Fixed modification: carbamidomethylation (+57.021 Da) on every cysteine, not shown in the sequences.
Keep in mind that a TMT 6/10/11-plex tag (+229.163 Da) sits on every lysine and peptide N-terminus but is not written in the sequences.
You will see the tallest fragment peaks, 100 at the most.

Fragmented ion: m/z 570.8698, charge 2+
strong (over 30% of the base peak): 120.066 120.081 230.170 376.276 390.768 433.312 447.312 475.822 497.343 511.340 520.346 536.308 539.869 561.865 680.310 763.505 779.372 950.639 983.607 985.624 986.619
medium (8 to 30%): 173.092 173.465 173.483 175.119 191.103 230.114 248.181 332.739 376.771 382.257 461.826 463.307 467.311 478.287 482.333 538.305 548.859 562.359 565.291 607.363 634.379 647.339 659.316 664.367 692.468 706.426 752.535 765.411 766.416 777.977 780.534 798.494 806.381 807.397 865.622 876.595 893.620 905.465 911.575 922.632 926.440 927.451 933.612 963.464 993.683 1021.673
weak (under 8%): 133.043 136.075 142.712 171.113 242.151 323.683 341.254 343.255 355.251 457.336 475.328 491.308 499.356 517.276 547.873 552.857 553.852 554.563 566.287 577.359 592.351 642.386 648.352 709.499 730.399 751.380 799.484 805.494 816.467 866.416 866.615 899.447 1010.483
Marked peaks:
- 120.066: y_1
- 173.092: y_2-H2O
- 191.103: y_2
- 230.114: y_3-H2O
- 230.170: tag ion
- 242.151: int. ALG
- 343.255: b_1
- 355.251: b_4(2+)
- 382.257: b_5-NH3(2+)
- 390.768: b_5(2+)
- 447.312: b_6(2+)
- 467.311: b_7-NH3(2+)
- 475.822: b_7(2+)
- 482.333: b_2-NH3
- 499.356: b_2
- 511.340: b_8(2+)
- 561.865: p-H2O(2+)
- 562.359: p-NH3(2+)
- 642.386: y_7
- 692.468: b_4-NH3
- 709.499: b_4
- 752.535: a_5
- 763.505: b_5-NH3
- 780.534: b_5
- 798.494: y_8
- 865.622: a_6
- 876.595: b_6-NH3
- 893.620: b_6
- 933.612: b_7-NH3
- 950.639: b_7
- 993.683: a_8
- 1021.673: b_8
Top candidate: IRPIALGAT - 99%
Mods: only the fixed ones
Calculated monoisotopic mass: 1139.7229 Da
Explained intensity: 38%
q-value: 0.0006
Observed mass: 1139.725 Da
Termini: one end was not made by the enzyme
Order not shown by the fragments: P3-I4

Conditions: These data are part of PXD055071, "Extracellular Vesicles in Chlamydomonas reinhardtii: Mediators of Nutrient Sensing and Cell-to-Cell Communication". Sample from Chlamydomonas reinhardtii. Sample conditions: material: extracellular vesicles from culture medium. Cleavage enzyme: trypsin. Instrument: Orbitrap Fusion, HCD.